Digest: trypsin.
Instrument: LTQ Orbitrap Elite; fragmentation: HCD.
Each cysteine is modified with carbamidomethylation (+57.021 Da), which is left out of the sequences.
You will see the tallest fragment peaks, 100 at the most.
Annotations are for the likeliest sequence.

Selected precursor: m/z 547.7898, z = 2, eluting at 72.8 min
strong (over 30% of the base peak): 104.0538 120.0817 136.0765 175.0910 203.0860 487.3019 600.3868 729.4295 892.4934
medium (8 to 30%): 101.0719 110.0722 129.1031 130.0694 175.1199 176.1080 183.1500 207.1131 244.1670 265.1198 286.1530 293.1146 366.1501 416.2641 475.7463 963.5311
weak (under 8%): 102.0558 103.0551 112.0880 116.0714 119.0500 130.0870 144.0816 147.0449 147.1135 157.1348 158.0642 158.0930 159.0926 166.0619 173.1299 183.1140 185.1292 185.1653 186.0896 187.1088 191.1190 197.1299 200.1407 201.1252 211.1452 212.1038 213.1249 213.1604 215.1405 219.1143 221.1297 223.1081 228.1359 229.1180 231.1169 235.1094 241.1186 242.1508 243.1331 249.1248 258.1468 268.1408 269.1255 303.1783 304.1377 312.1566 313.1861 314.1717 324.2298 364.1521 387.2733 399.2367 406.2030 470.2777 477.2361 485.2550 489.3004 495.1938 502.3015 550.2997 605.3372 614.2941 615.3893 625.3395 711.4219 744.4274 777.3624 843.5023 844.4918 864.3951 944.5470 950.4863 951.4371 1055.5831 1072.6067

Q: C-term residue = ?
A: Arginine, R.

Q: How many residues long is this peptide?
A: It contains 9 residues.

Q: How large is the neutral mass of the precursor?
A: First m/z − 1.00728, then × 2: 1093.565 Da.

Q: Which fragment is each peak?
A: {"175.1199": "y1 +R", "303.1783": "y2 +Q", "416.2641": "y3 +L", "487.3019": "y4 +A", "600.3868": "y5 +I", "729.4295": "y6 +E", "892.4934": "y7 +Y", "963.5311": "y8 +A", "203.0860": "b2 +MA", "366.1501": "b3 +Y", "495.1938": "b4 +E", "158.0930": "y1-NH3", "286.1530": "y2-NH3", "399.2367": "y3-NH3", "470.2777": "y4-NH3", "711.4219": "y6-H2O", "175.0910": "a2", "157.1348": "IA-CO internal", "185.1292": "IA internal", "207.1131": "AY-CO internal", "215.1405": "EI-CO internal", "235.1094": "AY internal", "242.1508": "LQ internal", "243.1331": "EI internal", "265.1198": "YE-CO internal", "293.1146": "YE internal", "313.1861": "ALQ internal", "314.1717": "EIA internal", "364.1521": "AYE internal", "477.2361": "AYEI internal", "101.0719": "immonium Q", "102.0558": "immonium E", "104.0538": "immonium M", "112.0880": "immonium R-NH3", "136.0765": "immonium Y"}

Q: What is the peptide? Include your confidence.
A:
#1 MAYEIALQR 99%
Probable second peptide in the scan: FTSPHQTVEIDIVR, 3+, precursor 547.96. Ions: b2 249.1248, y3 387.2733, y4 502.3015, y5 615.3893, y6 744.4274, y7 843.5023, y8 944.5470, y9 1072.6067